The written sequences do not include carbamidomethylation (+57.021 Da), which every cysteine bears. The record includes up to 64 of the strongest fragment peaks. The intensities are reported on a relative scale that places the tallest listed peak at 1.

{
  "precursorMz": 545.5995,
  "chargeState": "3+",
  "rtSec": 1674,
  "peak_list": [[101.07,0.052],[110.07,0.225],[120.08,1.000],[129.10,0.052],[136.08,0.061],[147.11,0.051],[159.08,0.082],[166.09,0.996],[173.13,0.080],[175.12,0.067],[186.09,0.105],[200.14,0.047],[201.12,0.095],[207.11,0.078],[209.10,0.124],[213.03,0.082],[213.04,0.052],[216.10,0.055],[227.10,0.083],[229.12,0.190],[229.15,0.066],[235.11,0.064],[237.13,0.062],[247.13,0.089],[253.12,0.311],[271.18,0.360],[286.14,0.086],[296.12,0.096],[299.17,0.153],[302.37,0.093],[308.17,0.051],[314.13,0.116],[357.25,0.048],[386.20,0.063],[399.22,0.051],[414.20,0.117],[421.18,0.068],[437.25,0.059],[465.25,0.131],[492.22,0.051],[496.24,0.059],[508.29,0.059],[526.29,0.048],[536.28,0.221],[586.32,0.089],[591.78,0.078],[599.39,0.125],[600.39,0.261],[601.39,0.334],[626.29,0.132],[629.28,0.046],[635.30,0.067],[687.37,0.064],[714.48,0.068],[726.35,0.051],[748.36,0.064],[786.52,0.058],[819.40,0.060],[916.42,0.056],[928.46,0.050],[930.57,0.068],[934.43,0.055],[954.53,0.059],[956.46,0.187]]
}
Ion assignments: 166.09 (y(1) +F), 253.12 (y(2) +S), 229.12 (b(2) +VE), 465.25 (b(4) +VH), 536.28 (b(5) +A), 748.36 (b(7) +PD), 819.40 (b(8) +A), 956.46 (b(9) +H), 591.78 (b(11)++ +PE), 635.30 (b(12)++ +S), 235.11 (y(2)-H2O), 626.29 (b(12)-H2O++), 726.35 (b(14)-H2O++), 201.12 (a(2)), 437.25 (a(4)), 508.29 (a(5)), 928.46 (a(9)), 209.10 (internal-HA), 227.10 (internal-PE), 237.13 (internal-VH), 296.12 (internal-PES-H2O), 308.17 (internal-VHA), 314.13 (internal-PES), 421.18 (internal-HAPD), 110.07 (Imm-H), 120.08 (Imm-F)
Top candidate: VEVHAPDAHPESISF (confidence 99%)
Chemical formula: C73H107N19O24; Theoretical neutral mass: 1633.7736 Da; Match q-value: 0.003; Organism: Legionella pneumophila; Peptide ends: one end was not made by the enzyme

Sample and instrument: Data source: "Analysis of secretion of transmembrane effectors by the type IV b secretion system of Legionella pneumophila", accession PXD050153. Sample organism: Legionella pneumophila. Protease used: trypsin. Acquired on Q Exactive with HCD.